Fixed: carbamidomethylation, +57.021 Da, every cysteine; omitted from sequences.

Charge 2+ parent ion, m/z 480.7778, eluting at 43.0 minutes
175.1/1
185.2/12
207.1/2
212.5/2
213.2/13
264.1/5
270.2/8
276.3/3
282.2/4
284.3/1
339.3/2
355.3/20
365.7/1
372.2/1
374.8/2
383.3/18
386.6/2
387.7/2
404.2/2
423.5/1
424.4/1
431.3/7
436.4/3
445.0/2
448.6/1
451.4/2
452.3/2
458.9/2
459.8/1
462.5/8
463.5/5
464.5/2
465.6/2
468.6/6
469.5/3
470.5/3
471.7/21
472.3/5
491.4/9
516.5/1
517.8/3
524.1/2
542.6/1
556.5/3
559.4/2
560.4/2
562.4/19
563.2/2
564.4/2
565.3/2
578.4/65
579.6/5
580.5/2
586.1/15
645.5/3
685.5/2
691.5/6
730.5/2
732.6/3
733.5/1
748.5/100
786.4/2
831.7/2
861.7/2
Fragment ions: 276.3 = y2 | 491.4 = y4 | 578.4 = y5 | 691.5 = y6 | 748.5 = y7 | 861.7 = y8 | 431.3 = y8++ | 213.2 = b2 | 270.2 = b3 | 383.3 = b4 | 730.5 = y7-H2O | 452.3 = b5-H2O | 185.2 = a2 | 355.3 = a4 | 471.7 = precursor-H2O++
Proposed peptide: VLGISSQTR
Assignment confidence: firm, 99%
Matched intensity: 66%; Bonds covered: 6 of 8; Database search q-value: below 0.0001; Taxon: Staphylococcus aureus; Neutral mass: 959.541 Da; Stretches of unproven order: S6-Q7, T8-R9

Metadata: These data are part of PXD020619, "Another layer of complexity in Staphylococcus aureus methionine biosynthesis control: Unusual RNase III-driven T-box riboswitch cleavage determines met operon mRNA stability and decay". The specimen is from Staphylococcus aureus subsp. aureus str. Newman. Enzyme used for proteolysis: trypsin. The method of fragmentation was CID. Fragments were measured at unit resolution, so match them within 0.5 m/z.